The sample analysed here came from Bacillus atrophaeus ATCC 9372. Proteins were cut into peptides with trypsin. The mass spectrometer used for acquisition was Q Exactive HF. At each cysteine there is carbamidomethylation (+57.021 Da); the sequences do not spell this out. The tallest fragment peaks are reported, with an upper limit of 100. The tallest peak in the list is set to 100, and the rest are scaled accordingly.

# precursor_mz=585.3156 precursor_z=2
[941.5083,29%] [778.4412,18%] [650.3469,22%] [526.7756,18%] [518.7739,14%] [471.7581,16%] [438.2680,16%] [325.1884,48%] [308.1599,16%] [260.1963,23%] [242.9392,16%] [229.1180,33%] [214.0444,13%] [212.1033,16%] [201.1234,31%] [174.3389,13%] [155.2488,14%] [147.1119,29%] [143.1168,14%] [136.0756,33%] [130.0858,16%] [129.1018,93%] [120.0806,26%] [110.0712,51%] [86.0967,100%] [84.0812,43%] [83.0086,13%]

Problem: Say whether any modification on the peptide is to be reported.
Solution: No.

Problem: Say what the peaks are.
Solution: 84.0812: immonium K-NH3, 86.0967: immonium L/I, 120.0806: immonium F, 129.1018: y1-H2O, 130.0858: y1-NH3, 136.0756: immonium Y, 147.1119: y1, 201.1234: a2, 229.1180: b2, 260.1963: y2, 526.7756: y8-H2O++, 650.3469: y5, 778.4412: y6, 941.5083: y7

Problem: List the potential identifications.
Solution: VEYKFDQLK (confidence 99%)

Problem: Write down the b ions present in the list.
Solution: b2.

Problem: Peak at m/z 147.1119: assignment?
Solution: The peak at m/z 147.1119 comes from y1, that is, the last residue (K), charge 1+.

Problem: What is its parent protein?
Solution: Spore germination protein (BATR1942_02960, A0ABM5LUP5), residues 52 to 60.

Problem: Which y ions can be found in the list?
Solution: y1, y2, y5, y6 and y7.